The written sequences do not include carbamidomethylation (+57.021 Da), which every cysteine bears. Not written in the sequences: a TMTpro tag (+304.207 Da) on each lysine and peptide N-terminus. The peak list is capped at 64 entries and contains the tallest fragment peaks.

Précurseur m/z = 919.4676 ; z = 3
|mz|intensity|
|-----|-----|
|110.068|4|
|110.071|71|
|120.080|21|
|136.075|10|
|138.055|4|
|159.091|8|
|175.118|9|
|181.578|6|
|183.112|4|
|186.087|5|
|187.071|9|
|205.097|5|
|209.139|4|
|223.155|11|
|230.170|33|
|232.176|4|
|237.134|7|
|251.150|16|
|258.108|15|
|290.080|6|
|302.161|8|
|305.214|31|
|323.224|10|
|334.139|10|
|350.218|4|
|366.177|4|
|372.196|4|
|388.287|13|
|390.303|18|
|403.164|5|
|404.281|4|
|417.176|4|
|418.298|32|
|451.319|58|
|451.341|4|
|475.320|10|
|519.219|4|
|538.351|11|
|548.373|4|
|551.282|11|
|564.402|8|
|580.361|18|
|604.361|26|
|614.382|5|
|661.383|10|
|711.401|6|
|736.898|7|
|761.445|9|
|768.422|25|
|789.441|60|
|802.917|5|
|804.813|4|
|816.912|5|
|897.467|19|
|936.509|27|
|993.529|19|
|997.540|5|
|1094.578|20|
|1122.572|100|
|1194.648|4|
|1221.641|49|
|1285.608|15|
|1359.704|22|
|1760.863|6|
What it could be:
  LGEGQFGEVHLCEVEGMEK | 99%
Mods: only the fixed ones
Molecular formula: C107[13C]14H192N26[15N]4O38S2
Calculated monoisotopic mass: 2755.3806 Da
Precursor mass error: +0.1 ppm
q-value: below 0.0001
Organism: Mus musculus
Measured neutral mass: 2755.381 Da
Residues the ladder does not order: H10-L11, C12-E13
Peak identities: y1+ = 451.32, y2+ = 580.36, y3+ = 711.40, y4+ = 768.42, y5+ = 897.47, y8+ = 1285.61, b1+ = 418.30, b2+ = 475.32, b3+ = 604.36, b4+ = 661.38, b5+ = 789.44, b6+ = 936.51, b7+ = 993.53, b8+ = 1122.57, b9+ = 1221.64, b13+ = 1760.86, a1+ = 390.30, a5+ = 761.45, a8+ = 1094.58, internal-GQ = 186.09, internal-GE = 187.07, internal-FG = 205.10, internal-VH-CO = 209.14, internal-HL-CO = 223.16, internal-VH = 237.13, internal-HL = 251.15, internal-CE = 290.08, internal-FGE = 334.14, internal-VHL = 350.22, internal-EVH = 366.18, internal-LCE = 403.16, H immonium = 110.07, F immonium = 120.08, intact tag = 305.21

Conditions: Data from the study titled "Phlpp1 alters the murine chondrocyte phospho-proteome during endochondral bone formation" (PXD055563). Sample: Mus musculus. The digest was prepared with trypsin. Measured on Orbitrap Fusion Lumos.